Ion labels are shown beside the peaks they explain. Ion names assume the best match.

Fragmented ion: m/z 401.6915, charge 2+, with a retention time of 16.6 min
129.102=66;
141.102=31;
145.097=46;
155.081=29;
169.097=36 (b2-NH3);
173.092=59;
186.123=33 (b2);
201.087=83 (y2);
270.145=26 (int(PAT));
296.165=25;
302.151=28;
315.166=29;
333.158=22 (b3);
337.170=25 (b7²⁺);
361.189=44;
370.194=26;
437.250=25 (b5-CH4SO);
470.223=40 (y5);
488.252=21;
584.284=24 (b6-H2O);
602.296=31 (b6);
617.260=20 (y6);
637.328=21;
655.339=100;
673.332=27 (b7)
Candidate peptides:
1. GKM(ox)PATAE(-h2o) (high)
Monoisotopic mass: 801.3691 Da
Precursor error: -0.8 ppm
Measured neutral mass: 801.368 Da
Order taken from the database: G1-K2, P4-T6

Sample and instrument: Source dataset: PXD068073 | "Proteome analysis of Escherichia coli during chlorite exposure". The sample was taken from Escherichia coli. Peptides were generated by digestion with trypsin. Acquisition instrument: Orbitrap Astral.